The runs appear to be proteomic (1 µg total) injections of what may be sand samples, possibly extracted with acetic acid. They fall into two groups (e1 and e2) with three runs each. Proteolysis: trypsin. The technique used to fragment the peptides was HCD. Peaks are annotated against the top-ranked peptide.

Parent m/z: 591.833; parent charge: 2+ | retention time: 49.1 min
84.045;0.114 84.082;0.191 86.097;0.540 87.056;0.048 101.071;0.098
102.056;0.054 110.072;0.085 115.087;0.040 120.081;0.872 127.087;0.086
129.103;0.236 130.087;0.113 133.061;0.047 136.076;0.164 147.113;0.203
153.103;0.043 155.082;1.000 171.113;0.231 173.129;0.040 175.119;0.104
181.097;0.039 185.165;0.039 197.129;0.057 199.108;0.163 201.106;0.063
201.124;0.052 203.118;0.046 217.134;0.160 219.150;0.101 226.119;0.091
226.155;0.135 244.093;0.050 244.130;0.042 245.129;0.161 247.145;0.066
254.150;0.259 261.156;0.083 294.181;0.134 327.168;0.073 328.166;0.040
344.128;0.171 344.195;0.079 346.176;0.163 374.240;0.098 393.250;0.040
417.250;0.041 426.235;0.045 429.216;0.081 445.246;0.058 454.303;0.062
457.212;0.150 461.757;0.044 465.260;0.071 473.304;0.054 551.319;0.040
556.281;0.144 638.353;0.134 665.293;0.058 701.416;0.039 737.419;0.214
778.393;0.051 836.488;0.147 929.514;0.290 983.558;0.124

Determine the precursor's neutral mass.
1181.651 Da, obtained as 2 × (m/z − 1.00728).

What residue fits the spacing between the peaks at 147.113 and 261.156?
The match is asparagine (N): gap 114.043, residue mass 114.043.

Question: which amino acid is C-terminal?
K (lysine).

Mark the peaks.
immonium K-NH3 84.082; immonium L/I 86.097; immonium N 87.056; a2 127.087; y1-H2O 129.103; y1-NH3 130.087; y1 147.113; b2 155.082; a3 226.155; y2-NH3 244.130; b3 254.150; y2 261.156; int. PMD 344.128; y3 374.240; int. PMDI 457.212; y8²⁺ 465.260; y4 473.304; int. PMDIV 556.281; y6 701.416; y8 929.514

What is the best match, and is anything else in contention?
1) PGVPMDIVLNK (98%)
Probably co-isolated: TPFVVSGTVFK (2+, m/z 591.33): b2 199.108; y2 294.181; b3 346.176; y3 393.250; b4 445.246; y5 551.319; y6 638.353; y7 737.419; y8 836.488; y9 983.558